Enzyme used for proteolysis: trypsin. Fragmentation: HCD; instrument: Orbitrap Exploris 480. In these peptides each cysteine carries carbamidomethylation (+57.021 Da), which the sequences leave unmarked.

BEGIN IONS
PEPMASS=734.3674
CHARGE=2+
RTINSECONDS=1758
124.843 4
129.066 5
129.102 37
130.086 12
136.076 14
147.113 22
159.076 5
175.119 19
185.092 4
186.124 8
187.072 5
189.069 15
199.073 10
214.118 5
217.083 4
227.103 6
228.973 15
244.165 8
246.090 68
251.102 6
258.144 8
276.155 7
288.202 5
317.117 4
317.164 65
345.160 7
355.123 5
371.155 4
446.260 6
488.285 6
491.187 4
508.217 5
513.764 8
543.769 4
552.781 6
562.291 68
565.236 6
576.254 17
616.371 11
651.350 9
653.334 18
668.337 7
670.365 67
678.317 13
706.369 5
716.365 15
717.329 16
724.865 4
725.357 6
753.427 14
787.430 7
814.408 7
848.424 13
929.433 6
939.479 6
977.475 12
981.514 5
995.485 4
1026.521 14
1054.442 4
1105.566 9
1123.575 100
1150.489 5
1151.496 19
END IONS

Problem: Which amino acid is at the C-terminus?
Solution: K = lysine.

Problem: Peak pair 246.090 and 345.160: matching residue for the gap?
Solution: Peak-to-peak difference 99.070; matches valine (V), residue mass 99.068.

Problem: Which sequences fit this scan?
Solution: MGGVPSGEHGIGIEK
Assignment confidence: confident
Lower-ranked matches: n/a

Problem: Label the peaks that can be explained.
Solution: 1123.575 = y11 | 246.090 = b3 | 562.291 = y11²⁺ | 317.164 = a4 | 129.102 = y1-H2O | 147.113 = y1 | 189.069 = b2 | 1026.521 = y10 | 753.427 = y7 | 130.086 = y1-NH3 | 616.371 = y6 | 1105.566 = y11-H2O | 513.764 = y10²⁺ | 258.144 = y2-H2O | 276.155 = y2 | 345.160 = b4 | 446.260 = y4 | 565.236 = internal PSGEHG | 725.357 = parent-H2O²⁺ | 508.217 = internal PSGEH | 214.118 = internal GGV | 187.072 = internal GE | 159.076 = internal GE-CO | 371.155 = internal PSGE | 185.092 = internal PS